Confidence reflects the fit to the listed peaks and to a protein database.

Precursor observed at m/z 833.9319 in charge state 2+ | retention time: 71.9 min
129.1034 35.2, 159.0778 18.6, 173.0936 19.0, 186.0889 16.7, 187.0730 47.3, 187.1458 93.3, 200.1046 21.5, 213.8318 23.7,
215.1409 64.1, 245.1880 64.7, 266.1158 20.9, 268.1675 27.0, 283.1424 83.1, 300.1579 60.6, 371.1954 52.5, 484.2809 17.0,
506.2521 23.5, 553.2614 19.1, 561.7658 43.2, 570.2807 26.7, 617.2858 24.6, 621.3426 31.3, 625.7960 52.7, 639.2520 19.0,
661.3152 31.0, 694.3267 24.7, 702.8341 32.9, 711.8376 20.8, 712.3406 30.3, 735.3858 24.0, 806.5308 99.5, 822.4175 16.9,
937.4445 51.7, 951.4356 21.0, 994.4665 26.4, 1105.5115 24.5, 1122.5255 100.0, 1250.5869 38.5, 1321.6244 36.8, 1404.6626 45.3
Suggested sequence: GEIAIHNSDGQQATIL, probability 99%
Intensity explained: 71%
Backbone bonds with an ion: 13 of 15
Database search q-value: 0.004
Protein: E3 ubiquitin-protein ligase HECTD1 (HECTD1, Q9ULT8)
Measured neutral mass: 1665.849 Da
Stretches of unproven order: G1-E2
Explained peaks:
129.1034 35.2 <unassigned>, 159.0778 18.6 <a2>, 173.0936 19.0 <int(AT)>, 186.0889 16.7 <int(GQ)>, 187.0730 47.3 <b2>, 187.1458 93.3 <int(TI-CO)>, 200.1046 21.5 <int(QA)>, 213.8318 23.7 <unassigned>,
215.1409 64.1 <int(TI)>, 245.1880 64.7 <y2>, 266.1158 20.9 <unassigned>, 268.1675 27.0 <unassigned>, 283.1424 83.1 <unassigned>, 300.1579 60.6 <b3>, 371.1954 52.5 <b4>, 484.2809 17.0 <b5>,
506.2521 23.5 <unassigned>, 553.2614 19.1 <unassigned>, 561.7658 43.2 <b11++>, 570.2807 26.7 <unassigned>, 617.2858 24.6 <b12-NH3++>, 621.3426 31.3 <b6>, 625.7960 52.7 <b12++>, 639.2520 19.0 <unassigned>,
661.3152 31.0 <b13++>, 694.3267 24.7 <unassigned>, 702.8341 32.9 <b14-H2O++>, 711.8376 20.8 <b14++>, 712.3406 30.3 <b14++ isotope>, 735.3858 24.0 <b7>, 806.5308 99.5 <unassigned>, 822.4175 16.9 <b8>,
937.4445 51.7 <b9>, 951.4356 21.0 <unassigned>, 994.4665 26.4 <b10>, 1105.5115 24.5 <unassigned>, 1122.5255 100.0 <b11>, 1250.5869 38.5 <b12>, 1321.6244 36.8 <b13>, 1404.6626 45.3 <b14-H2O>

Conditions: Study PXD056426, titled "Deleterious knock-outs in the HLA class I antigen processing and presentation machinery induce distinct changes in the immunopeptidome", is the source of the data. The sample was sourced from Homo sapiens. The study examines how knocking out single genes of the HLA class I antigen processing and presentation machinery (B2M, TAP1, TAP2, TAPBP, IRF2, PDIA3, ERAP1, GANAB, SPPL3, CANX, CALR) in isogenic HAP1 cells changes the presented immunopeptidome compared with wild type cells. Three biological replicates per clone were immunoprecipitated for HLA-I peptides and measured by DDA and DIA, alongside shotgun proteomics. Take into account that no protease digestion was applied to these peptides. Recorded with HCD fragmentation (instrument: Q Exactive HF).